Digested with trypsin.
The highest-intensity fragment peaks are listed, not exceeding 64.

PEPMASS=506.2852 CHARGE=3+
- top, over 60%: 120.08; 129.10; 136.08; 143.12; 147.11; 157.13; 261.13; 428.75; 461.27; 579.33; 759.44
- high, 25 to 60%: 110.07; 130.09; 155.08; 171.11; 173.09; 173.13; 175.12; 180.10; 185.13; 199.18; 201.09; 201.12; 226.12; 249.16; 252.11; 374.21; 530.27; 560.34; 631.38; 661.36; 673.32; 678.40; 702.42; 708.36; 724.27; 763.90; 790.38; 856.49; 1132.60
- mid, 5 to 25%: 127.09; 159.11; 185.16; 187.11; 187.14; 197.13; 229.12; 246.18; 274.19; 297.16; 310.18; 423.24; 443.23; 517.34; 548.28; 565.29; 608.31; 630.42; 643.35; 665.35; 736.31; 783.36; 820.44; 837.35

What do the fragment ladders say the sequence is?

The uncharged mass of the precursor at m/z 506.2852 (3+) is 1515.834 Da.

The y series is read from the C-terminus and starts from water plus a proton (19.018):
y1 147.11: +128.09 = K
y2 246.18: +99.07 = V
y4 461.27: +215.09 = perhaps N + T, or Q + S (order unknown)
y5 560.34: +99.07 = V
y6 631.38: +71.04 = A
y7 702.42: +71.04 = A
y8 759.44: +57.02 = G
y9 856.49: +97.05 = P
MH+ exceeds the last y ion by 660.35, corresponding to an open gap

b series | from N-terminus | start H+ (1.007):
b2 261.13: +260.12 = perhaps L/I + M(+15.99), or P + Y (order unknown)
b3 374.21: +113.08 = L/I
b5 548.28: +174.07 = possibly S + S
b6 661.36: +113.08 = L/I

What the steps support is {260.12}L{174.07}LPGAAV{215.09}VK; they leave the rest open. Each L may be isoleucine.

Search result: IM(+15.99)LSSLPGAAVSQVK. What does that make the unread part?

IM(+15.99) weighs 260.119, for the gap of 260.12.
SS weighs 174.064, for the gap of 174.07.
SQ weighs 215.091, for the gap of 215.09.
Whole peptide: calculated 1515.833 Da, measured 1515.834.

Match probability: 99%
Matched peaks:
129.10	y(1)-H2O
130.09	y(1)-NH3
147.11	y(1)
197.13	b(2)-CH4SO
226.12	internal-PGA
246.18	y(2)
261.13	b(2)
297.16	internal-PGAA
374.21	b(3)
428.75	y(9)^2
443.23	b(4)-H2O
461.27	y(4)
530.27	b(5)-H2O
548.28	b(5)
560.34	y(5)
631.38	y(6)
643.35	b(6)-H2O
661.36	b(6)
702.42	y(7)
759.44	y(8)
856.49	y(9)